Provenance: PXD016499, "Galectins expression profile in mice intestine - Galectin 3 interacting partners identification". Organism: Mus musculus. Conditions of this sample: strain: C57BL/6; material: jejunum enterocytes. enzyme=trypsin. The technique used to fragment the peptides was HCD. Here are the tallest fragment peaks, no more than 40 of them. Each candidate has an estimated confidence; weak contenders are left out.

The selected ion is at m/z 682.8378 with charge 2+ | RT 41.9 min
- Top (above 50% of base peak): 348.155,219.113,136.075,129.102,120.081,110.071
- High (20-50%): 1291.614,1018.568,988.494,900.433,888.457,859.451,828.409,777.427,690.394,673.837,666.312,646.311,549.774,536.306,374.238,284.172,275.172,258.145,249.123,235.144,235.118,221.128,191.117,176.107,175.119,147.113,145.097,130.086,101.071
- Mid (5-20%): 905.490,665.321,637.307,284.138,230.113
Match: FTQEDEQLVQK
Confidence: secure, 99%
Modifications: none
Elemental formula: C59H93N15O22
Theoretical neutral mass: 1363.6620 Da
Precursor error: -0.7 ppm
Intensity explained: 41%
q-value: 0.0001
Precursor neutral mass: 1363.661 Da
Peak annotations:
- y1, 147.113
- y2, 275.172
- y3, 374.238
- y7, 859.451
- y8, 988.494
- b2, 249.123
- y1-H2O, 129.102
- y1-NH3, 130.086
- y2-NH3, 258.145
- y9-H2O^2, 549.774
- a2, 221.128
- precursor-H2O^2, 673.837
- imm(Q), 101.071
- imm(F), 120.081